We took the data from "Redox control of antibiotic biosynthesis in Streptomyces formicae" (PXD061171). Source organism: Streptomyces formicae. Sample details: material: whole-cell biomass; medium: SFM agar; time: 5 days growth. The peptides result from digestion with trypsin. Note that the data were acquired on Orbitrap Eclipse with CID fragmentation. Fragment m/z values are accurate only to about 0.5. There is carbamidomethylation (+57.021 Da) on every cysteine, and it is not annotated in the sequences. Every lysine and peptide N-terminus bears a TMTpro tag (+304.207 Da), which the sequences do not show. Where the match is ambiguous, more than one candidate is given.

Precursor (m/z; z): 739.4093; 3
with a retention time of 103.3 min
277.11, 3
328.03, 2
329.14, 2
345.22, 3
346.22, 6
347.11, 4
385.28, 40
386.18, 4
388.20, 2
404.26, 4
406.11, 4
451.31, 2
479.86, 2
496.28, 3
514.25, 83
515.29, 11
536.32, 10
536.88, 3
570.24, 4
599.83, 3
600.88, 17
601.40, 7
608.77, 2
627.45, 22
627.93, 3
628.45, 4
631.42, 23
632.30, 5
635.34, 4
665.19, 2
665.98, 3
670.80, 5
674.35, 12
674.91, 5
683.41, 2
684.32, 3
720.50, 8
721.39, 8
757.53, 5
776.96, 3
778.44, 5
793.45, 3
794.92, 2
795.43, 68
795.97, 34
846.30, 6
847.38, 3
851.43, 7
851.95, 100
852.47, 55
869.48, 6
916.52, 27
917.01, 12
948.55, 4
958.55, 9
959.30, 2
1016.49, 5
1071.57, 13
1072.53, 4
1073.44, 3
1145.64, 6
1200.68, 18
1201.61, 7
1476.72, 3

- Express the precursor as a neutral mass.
  2215.206 Da, obtained as 3 × (m/z − 1.00728).

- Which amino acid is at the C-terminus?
  The residue is arginine (R).

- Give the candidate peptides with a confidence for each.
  {"VGGLPDDIEFELIEPLR": 0.99}

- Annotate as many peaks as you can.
  m/z 385.28: y(3)
m/z 514.25: y(4)
m/z 627.45: y(5)
m/z 869.48: y(7)
m/z 1016.49: y(8)
m/z 1145.64: y(9)
m/z 793.45: y(13)++
m/z 404.26: b(1)
m/z 631.42: b(4)
m/z 958.55: b(7)
m/z 1071.57: b(8)
m/z 536.32: b(8)++
m/z 1200.68: b(9)
m/z 600.88: b(9)++
m/z 674.35: b(10)++
m/z 1476.72: b(11)
m/z 795.43: b(12)++
m/z 851.95: b(13)++
m/z 916.52: b(14)++
m/z 496.28: y(4)-H2O
m/z 386.18: y(3) isotope
m/z 515.29: y(4) isotope
m/z 632.30: b(4) isotope
m/z 1072.53: b(8) isotope
m/z 1201.61: b(9) isotope

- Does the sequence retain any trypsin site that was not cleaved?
  Missed sites: 0.

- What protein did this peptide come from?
  GMP synthase [glutamine-hydrolyzing] (guaA, A0A291QE45), residues 361 to 377.

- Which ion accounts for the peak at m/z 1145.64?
  The signal at m/z 1145.64 corresponds to y(9), namely the last 9 residues (EFELIEPLR), charge 1+.

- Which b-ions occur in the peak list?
  b1, b4, b7, b8, b9, b10, b11, b12, b13 and b14.